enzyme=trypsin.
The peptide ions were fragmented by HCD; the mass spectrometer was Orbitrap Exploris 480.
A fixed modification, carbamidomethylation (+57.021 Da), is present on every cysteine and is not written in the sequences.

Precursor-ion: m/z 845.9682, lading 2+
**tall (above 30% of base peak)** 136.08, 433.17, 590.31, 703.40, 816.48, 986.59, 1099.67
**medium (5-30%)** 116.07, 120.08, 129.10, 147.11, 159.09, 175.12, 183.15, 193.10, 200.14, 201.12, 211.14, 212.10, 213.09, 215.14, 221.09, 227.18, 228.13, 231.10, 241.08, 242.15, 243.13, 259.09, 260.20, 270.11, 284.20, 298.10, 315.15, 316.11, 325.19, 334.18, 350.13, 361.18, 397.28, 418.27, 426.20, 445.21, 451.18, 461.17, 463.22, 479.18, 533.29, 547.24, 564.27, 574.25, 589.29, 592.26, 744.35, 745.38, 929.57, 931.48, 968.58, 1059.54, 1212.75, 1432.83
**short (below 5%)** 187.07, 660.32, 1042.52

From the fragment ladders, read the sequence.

The precursor at m/z 845.9682 with charge 2+ has a neutral mass of 1689.922 Da.

y series (read from the C-terminus; start 19.018, water plus a proton):
y1 147.11: +128.09 = K
y2 260.20: +113.09 = L/I
y4 418.27: +158.07 = maybe A + S, or G + T; order not shown
y5 533.29: +115.02 = D
y6 590.31: +57.02 = G
y7 703.40: +113.09 = L/I
y8 816.48: +113.08 = L/I
y9 929.57: +113.09 = L/I
y10 986.59: +57.02 = G
y11 1099.67: +113.08 = L/I
y12 1212.75: +113.08 = L/I
y14 1432.83: +220.08 = maybe G + Y; order not shown
What remains between the final y ion and the whole peptide (MH+)? 258.10 = a gap consistent with E + E

Here is the b series, read from the N-terminus and starting from a proton (1.007):
b2 259.09: +258.08 = a gap consistent with E + E
b3 316.11: +57.02 = G
b4 479.18: +163.07 = Y
b5 592.26: +113.08 = L/I

Combined: [gap 258.08]GYLLGLLLGD[gap 158.07]LK. These steps give only the mass of each gap. L stands for leucine or isoleucine, which have the same mass.

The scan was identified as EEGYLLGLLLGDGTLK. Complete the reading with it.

258.08 Da is EE, whose residues add up to 258.085.
158.07 Da is GT, whose residues add up to 158.069.
Its calculated mass is 1689.919 Da, and the precursor gives 1689.922.

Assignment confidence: confident
Fragment annotation: {"129.10": "y1-H2O", "136.08": "imm Y", "147.11": "y1", "187.07": "internal EG", "193.10": "internal GY-CO", "215.14": "internal TL", "221.09": "internal GY", "227.18": "internal LL", "231.10": "a2", "241.08": "b2-H2O", "259.09": "b2", "260.20": "y2", "284.20": "internal LLG", "298.10": "b3-H2O", "316.11": "b3", "334.18": "internal GYL", "350.13": "internal EGY", "397.28": "internal LLGL", "418.27": "y4", "451.18": "a4", "461.17": "b4-H2O", "463.22": "internal EGYL", "479.18": "b4", "533.29": "y5", "564.27": "a5", "574.25": "b5-H2O", "590.31": "y6", "592.26": "b5", "703.40": "y7", "744.35": "b7-H2O", "816.48": "y8", "929.57": "y9", "968.58": "y10-H2O", "986.59": "y10", "1099.67": "y11", "1212.75": "y12", "1432.83": "y14"}